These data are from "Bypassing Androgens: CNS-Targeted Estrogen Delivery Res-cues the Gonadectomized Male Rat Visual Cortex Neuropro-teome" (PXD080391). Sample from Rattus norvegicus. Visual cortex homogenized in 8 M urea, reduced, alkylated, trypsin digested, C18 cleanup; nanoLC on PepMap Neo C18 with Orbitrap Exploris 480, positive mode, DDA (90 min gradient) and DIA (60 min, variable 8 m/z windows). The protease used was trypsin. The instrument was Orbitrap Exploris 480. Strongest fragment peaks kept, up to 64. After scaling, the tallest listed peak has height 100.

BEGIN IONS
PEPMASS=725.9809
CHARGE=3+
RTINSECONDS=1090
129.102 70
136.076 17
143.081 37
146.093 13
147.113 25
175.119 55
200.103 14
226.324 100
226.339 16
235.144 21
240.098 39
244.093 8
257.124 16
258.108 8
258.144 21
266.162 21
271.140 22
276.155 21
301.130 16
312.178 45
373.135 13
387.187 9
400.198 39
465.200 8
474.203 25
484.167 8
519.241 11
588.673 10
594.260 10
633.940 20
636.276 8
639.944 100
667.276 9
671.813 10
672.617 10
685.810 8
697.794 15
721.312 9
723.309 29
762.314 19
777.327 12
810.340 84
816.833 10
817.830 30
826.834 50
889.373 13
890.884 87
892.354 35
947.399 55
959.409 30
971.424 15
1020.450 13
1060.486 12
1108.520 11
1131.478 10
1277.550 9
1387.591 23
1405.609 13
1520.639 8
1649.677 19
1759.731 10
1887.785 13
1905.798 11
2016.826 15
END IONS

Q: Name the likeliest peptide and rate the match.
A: AAQQQEDQEQKDEENEEK
Assignment confidence: 0.99

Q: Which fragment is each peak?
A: 147.113 y1, 276.155 y2, 519.241 y4, 777.327 y6, 892.354 y7, 1020.450 y8, 1277.550 y10, 1405.609 y11, 1520.639 y12, 1649.677 y13, 889.373 y14^2, 1905.798 y15, 143.081 b2, 271.140 b3, 129.102 y1-H2O, 258.144 y2-H2O, 387.187 y3-H2O, 1131.478 y9-NH3, 1387.591 y11-H2O, 816.833 y13-NH3^2, 1759.731 y14-H2O, 1887.785 y15-H2O, 2016.826 y16-NH3, 373.135 internal-QED

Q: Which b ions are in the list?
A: b2 and b3.

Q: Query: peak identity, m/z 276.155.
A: That's y2 at m/z 276.155, in other words the last 2 residues (EK), charge 1+.

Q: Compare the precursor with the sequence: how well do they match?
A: The calculated m/z equals 725.9806; accordingly, the error equals +0.4 ppm.